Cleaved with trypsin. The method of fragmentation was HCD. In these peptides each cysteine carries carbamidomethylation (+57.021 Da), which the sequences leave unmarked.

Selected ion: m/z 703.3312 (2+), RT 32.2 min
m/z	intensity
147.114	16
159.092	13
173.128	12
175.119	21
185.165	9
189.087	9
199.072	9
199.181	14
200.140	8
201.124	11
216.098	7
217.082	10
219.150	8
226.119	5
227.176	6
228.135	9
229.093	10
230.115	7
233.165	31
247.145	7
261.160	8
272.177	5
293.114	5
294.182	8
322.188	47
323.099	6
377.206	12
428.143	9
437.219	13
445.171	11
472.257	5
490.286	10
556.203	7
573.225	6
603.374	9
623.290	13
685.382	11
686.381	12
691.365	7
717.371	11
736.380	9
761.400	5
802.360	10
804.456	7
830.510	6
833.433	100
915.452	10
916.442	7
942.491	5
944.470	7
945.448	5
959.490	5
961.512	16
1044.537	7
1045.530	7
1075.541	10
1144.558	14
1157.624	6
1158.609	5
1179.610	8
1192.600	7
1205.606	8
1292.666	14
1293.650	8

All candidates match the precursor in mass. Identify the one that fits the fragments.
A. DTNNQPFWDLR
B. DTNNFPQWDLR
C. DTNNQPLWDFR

C, peptide DTNNQPLWDFR. Compare the matched b and y ions: 7 for A, 5 for B and 10 for C.

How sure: 99%
Peak assignments: 175.119 (y1), 322.188 (y2), 437.219 (y3), 623.290 (y4), 736.380 (y5), 833.433 (y6), 1075.541 (y8), 217.082 (b2), 445.171 (b4), 573.225 (b5), 944.470 (y7-NH3), 199.072 (b2-H2O), 428.143 (b4-NH3), 556.203 (b5-NH3), 189.087 (a2), 216.098 (internal TN), 226.119 (internal QP), 229.093 (internal NN), 159.092 (Imm-W)